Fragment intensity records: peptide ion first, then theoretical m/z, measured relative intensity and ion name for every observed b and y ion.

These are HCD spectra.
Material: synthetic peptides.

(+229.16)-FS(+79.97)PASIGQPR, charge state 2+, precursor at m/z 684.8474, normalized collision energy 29
mz:175.1190 relInt:60 id:y1, mz:272.1717 relInt:160 id:y2, mz:377.2386 relInt:170 id:b1, mz:400.2303 relInt:20 id:y3,
mz:457.2518 relInt:90 id:y4, mz:544.2370 relInt:330 id:b2, mz:570.3358 relInt:70 id:y5, mz:657.3679 relInt:100 id:y6,
mz:712.3268 relInt:50 id:b4, mz:728.4050 relInt:20 id:y7, mz:825.4577 relInt:1000 id:y8, mz:969.4644 relInt:20 id:b7,
mz:1097.5229 relInt:60 id:b8

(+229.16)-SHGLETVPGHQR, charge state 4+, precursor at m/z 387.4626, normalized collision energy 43
mz:175.1190 relInt:320 id:y1, mz:220.6219 relInt:140 id:y3^2+, mz:227.6342 relInt:1000 id:b2^2+, mz:249.1326 relInt:30 id:y4^2+,
mz:256.1450 relInt:760 id:b3^2+, mz:297.6590 relInt:90 id:y5^2+, mz:303.1775 relInt:270 id:y2, mz:312.6870 relInt:180 id:b4^2+,
mz:317.2022 relInt:320 id:b1, mz:377.2083 relInt:150 id:b5^2+, mz:427.7321 relInt:30 id:b6^2+, mz:440.2365 relInt:140 id:y3,
mz:454.2611 relInt:240 id:b2, mz:497.2579 relInt:360 id:y4, mz:511.2826 relInt:790 id:b3, mz:594.3107 relInt:350 id:y5,
mz:624.3667 relInt:100 id:b4, mz:693.3791 relInt:10 id:y6, mz:753.4092 relInt:50 id:b5, mz:794.4268 relInt:10 id:y7

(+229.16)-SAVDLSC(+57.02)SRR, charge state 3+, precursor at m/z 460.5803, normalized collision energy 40
mz:175.1190 relInt:510 id:y1, mz:209.6297 relInt:30 id:y3^2+, mz:289.6450 relInt:40 id:y4^2+, mz:317.2022 relInt:120 id:b1,
mz:331.2201 relInt:20 id:y2, mz:333.1610 relInt:90 id:y5^2+, mz:388.2393 relInt:450 id:b2, mz:389.7031 relInt:860 id:y6^2+,
mz:418.2521 relInt:30 id:y3, mz:447.2165 relInt:40 id:y7^2+, mz:487.3078 relInt:290 id:b3, mz:496.7507 relInt:30 id:y8^2+,
mz:532.2693 relInt:40 id:y9^2+, mz:578.2827 relInt:30 id:y4, mz:602.3347 relInt:1000 id:b4, mz:665.3148 relInt:50 id:y5,
mz:715.4188 relInt:70 id:b5, mz:778.3988 relInt:30 id:y6, mz:802.4508 relInt:30 id:b6

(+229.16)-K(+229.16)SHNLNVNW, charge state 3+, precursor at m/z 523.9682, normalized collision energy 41
mz:205.0972 relInt:80 id:y1, mz:294.2177 relInt:20 id:b1^2+, mz:319.1401 relInt:30 id:y2, mz:337.7337 relInt:60 id:b2^2+,
mz:406.2632 relInt:550 id:b3^2+, mz:463.2846 relInt:1000 id:b4^2+, mz:519.8267 relInt:280 id:b5^2+, mz:576.8481 relInt:760 id:b6^2+,
mz:587.4281 relInt:60 id:b1, mz:626.3823 relInt:70 id:b7^2+, mz:674.4601 relInt:40 id:b2, mz:683.4038 relInt:20 id:b8^2+,
mz:811.5190 relInt:20 id:b3, mz:925.5620 relInt:30 id:b4

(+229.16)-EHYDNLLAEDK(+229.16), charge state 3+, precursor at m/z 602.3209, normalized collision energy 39
mz:248.6395 relInt:60 id:b2^2+, mz:330.1712 relInt:50 id:b3^2+, mz:359.2128 relInt:80 id:b1, mz:376.2757 relInt:310 id:y1,
mz:387.6846 relInt:580 id:b4^2+, mz:444.7061 relInt:1000 id:b5^2+, mz:491.3027 relInt:180 id:y2, mz:496.2717 relInt:310 id:b2,
mz:501.2481 relInt:180 id:b6^2+, mz:620.3453 relInt:160 id:y3, mz:659.3350 relInt:30 id:b3, mz:691.3824 relInt:300 id:y4,
mz:774.3620 relInt:70 id:b4, mz:804.4664 relInt:80 id:y5, mz:888.4049 relInt:110 id:b5, mz:1001.4890 relInt:20 id:b6

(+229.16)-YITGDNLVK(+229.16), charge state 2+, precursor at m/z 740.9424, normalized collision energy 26
mz:376.2757 relInt:957 id:y1, mz:393.2336 relInt:870 id:b1, mz:475.3441 relInt:348 id:y2, mz:506.3176 relInt:696 id:b2,
mz:588.4282 relInt:130 id:y3, mz:607.3653 relInt:304 id:b3, mz:664.3867 relInt:87 id:b4, mz:702.4711 relInt:1000 id:y4,
mz:779.4137 relInt:1000 id:b5, mz:817.4981 relInt:87 id:y5, mz:874.5195 relInt:348 id:y6, mz:893.4566 relInt:217 id:b6,
mz:975.5672 relInt:696 id:y7, mz:1006.5406 relInt:304 id:b7, mz:1088.6512 relInt:478 id:y8, mz:1105.6091 relInt:435 id:b8

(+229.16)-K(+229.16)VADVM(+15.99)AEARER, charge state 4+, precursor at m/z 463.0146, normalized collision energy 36
mz:175.1190 relInt:180 id:y1, mz:230.6350 relInt:10 id:y3^2+, mz:266.1535 relInt:880 id:y4^2+, mz:294.2177 relInt:70 id:b1^2+,
mz:304.1616 relInt:50 id:y2, mz:330.6748 relInt:20 id:y5^2+, mz:343.7519 relInt:60 id:b2^2+, mz:366.1934 relInt:60 id:y6^2+,
mz:379.2704 relInt:70 id:b3^2+, mz:436.7839 relInt:1000 id:b4^2+, mz:486.3181 relInt:400 id:b5^2+, mz:489.2453 relInt:50 id:y8^2+,
mz:515.9656 relInt:20 id:b10^3+, mz:531.2997 relInt:30 id:y4, mz:558.9798 relInt:40 id:b11^3+, mz:559.8358 relInt:80 id:b6^2+,
mz:595.3544 relInt:30 id:b7^2+, mz:659.8757 relInt:20 id:b8^2+, mz:731.3795 relInt:20 id:y6

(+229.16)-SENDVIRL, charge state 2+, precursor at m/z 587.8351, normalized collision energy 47
mz:132.1019 relInt:10 id:y1, mz:288.2030 relInt:100 id:y2, mz:317.2022 relInt:90 id:b1, mz:401.2871 relInt:30 id:y3,
mz:446.2448 relInt:120 id:b2, mz:500.3555 relInt:170 id:y4, mz:560.2878 relInt:140 id:b3, mz:615.3824 relInt:20 id:y5,
mz:675.3147 relInt:1000 id:b4, mz:729.4254 relInt:30 id:y6, mz:774.3831 relInt:130 id:b5

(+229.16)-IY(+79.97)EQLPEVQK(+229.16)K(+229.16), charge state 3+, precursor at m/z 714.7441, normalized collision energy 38
mz:343.2543 relInt:290 id:b1, mz:367.2704 relInt:60 id:y2^2+, mz:376.2757 relInt:290 id:y1, mz:431.2997 relInt:130 id:y3^2+,
mz:480.8340 relInt:310 id:y4^2+, mz:545.3552 relInt:20 id:y5^2+, mz:586.2839 relInt:120 id:b2, mz:593.8817 relInt:1000 id:y6^2+,
mz:650.4236 relInt:180 id:y7^2+, mz:733.5336 relInt:120 id:y2, mz:778.9742 relInt:70 id:y9^2+, mz:843.3851 relInt:480 id:b4,
mz:861.5922 relInt:140 id:y3, mz:883.9783 relInt:50 id:b10^2+, mz:900.4891 relInt:130 id:y10^2+, mz:956.4692 relInt:400 id:b5,
mz:960.6606 relInt:90 id:y4, mz:1089.7032 relInt:50 id:y5, mz:1182.5646 relInt:80 id:b7, mz:1186.7560 relInt:350 id:y6,
mz:1281.6329 relInt:40 id:b8, mz:1299.8401 relInt:30 id:y7

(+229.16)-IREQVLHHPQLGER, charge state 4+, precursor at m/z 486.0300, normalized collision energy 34
mz:175.1190 relInt:210 id:y1, mz:343.2543 relInt:10 id:b1, mz:350.1928 relInt:870 id:y6^2+, mz:361.1830 relInt:120 id:y3,
mz:369.2275 relInt:20 id:b7^3+, mz:378.7319 relInt:10 id:b4^2+, mz:414.9138 relInt:60 id:b8^3+, mz:418.7223 relInt:90 id:y7^2+,
mz:428.2661 relInt:50 id:b5^2+, mz:447.2647 relInt:10 id:b9^3+, mz:474.2671 relInt:380 id:y4, mz:484.8082 relInt:250 id:b6^2+,
mz:489.9509 relInt:80 id:b10^3+, mz:546.6528 relInt:20 id:b12^3+, mz:553.3376 relInt:1000 id:b7^2+, mz:589.6669 relInt:30 id:b13^3+,
mz:593.3280 relInt:20 id:y10^2+, mz:602.3256 relInt:310 id:y5, mz:621.8671 relInt:310 id:b8^2+, mz:657.3573 relInt:40 id:y11^2+,
mz:699.3784 relInt:460 id:y6, mz:721.8786 relInt:160 id:y12^2+, mz:836.4373 relInt:20 id:y7, mz:855.5250 relInt:20 id:b5,
mz:968.6090 relInt:130 id:b6, mz:1105.6680 relInt:170 id:b7

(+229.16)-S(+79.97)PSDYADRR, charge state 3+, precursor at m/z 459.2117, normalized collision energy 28
mz:166.1137 relInt:610 id:y2^2+, mz:175.1190 relInt:80 id:y1, mz:223.6271 relInt:10 id:y3^2+, mz:259.1457 relInt:20 id:y4^2+,
mz:331.2201 relInt:50 id:y2, mz:340.6774 relInt:1000 id:y5^2+, mz:397.1686 relInt:260 id:b1, mz:398.1908 relInt:50 id:y6^2+,
mz:446.2470 relInt:20 id:y3, mz:490.2332 relInt:560 id:y8^2+, mz:517.2841 relInt:10 id:y4, mz:601.2581 relInt:30 id:b8^2+,
mz:696.2803 relInt:210 id:b4, mz:859.3436 relInt:10 id:b5, mz:1045.4077 relInt:60 id:b7

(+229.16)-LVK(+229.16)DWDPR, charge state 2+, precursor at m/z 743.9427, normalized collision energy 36
mz:175.1190 relInt:100 id:y1, mz:272.1717 relInt:1000 id:y2, mz:343.2543 relInt:20 id:b1, mz:442.3227 relInt:20 id:b2,
mz:457.8074 relInt:10 id:b4^2+, mz:573.2780 relInt:20 id:y4, mz:608.3605 relInt:40 id:b6^2+, mz:799.5806 relInt:30 id:b3,
mz:914.6075 relInt:110 id:b4, mz:1100.6869 relInt:20 id:b5, mz:1215.7137 relInt:540 id:b6